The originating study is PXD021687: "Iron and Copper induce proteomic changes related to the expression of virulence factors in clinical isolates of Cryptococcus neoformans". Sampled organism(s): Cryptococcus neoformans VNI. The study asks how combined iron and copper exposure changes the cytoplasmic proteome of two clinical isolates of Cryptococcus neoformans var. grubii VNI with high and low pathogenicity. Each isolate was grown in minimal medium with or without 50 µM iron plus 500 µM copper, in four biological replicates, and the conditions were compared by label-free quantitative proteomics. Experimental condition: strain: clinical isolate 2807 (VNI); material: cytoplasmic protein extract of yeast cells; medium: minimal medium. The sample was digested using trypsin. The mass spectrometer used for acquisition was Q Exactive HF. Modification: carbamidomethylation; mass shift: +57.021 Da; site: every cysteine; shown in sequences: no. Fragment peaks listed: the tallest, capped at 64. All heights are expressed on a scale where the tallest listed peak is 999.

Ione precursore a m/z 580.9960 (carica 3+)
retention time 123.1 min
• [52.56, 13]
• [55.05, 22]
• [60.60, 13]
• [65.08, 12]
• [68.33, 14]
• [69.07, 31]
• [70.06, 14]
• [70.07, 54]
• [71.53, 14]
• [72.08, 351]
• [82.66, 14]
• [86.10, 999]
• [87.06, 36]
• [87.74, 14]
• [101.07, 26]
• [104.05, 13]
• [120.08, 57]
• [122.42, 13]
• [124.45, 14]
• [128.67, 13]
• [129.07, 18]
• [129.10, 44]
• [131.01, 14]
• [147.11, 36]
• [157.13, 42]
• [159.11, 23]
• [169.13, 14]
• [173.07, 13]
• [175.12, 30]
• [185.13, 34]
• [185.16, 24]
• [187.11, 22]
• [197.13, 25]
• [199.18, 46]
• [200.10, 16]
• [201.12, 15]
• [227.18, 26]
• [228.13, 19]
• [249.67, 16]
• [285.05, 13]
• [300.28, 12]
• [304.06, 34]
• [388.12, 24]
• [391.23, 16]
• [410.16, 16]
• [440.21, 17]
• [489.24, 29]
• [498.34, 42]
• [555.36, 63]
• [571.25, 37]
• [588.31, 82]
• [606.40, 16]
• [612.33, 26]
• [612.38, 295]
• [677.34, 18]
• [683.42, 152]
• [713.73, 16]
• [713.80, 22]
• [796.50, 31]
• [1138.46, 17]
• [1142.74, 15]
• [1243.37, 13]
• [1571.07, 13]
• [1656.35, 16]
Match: ETINMLSGVIAGGPLIR (0.90)
Mods: none; Precursor error: +3.3 ppm; Matched intensity: 73%; Backbone bonds with an ion: 6 of 16; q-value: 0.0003; From protein: Esterase/lipase (CNAG_00648, J9VEL1); Location: 158-174; Organism: Cryptococcus neoformans; Neutral mass: 1739.966 Da; Stretches of unproven order: E1-V9, P14-I16
Peak identities:
ion	m/z
y1	175.12
y4	498.34
y4++	249.67
y5	555.36
y6	612.38
y7	683.42
y8	796.50
b4-H2O	440.21
b5-H2O	571.25
int AG-CO	101.07
int AG	129.07
int IA-CO	157.13
int IA	185.13
int LI-CO	199.18
int LS	201.12
int LI	227.18
int IN	228.13
imm(P)	70.07
imm(V)	72.08
imm(L/I)	86.10
imm(N)	87.06
imm(M)	104.05